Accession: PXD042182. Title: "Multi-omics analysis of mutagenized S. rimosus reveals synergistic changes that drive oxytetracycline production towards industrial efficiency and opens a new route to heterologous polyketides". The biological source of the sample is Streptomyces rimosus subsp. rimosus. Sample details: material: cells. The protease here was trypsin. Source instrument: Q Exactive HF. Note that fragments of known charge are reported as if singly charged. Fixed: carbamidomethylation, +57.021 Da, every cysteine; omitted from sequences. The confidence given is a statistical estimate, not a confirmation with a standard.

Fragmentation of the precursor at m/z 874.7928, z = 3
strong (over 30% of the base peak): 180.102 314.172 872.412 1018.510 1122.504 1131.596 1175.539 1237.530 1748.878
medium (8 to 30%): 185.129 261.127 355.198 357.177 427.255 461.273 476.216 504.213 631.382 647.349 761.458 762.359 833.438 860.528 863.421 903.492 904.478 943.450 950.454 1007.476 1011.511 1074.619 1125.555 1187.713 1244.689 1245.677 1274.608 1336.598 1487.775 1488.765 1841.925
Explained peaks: b2 185.129, b3 314.172, int(PEK) 355.198, b4 427.255, y7 647.349, y9 863.421, y10 950.454, y11 1007.476, b10 1074.619, y12 1122.504, b11 1187.713, y13 1237.530, y14 1336.598, y19 1841.925
Shortlist: {"LAELPEKPPVIVVDN(deam)GSTDGSASAVR": 0.99}
Explained intensity: 35%; Backbone bonds with an ion: 13 of 25; Source protein: N-acetylglucosaminyl-diphospho-decaprenol L-rhamnosyltransferase (wbbL2, A0ABY3YWM8); Protein's organism: Streptomyces rimosus; Stretches of unproven order: L1-A2, P5-K7, P8-V10, T18-D19, G20-R26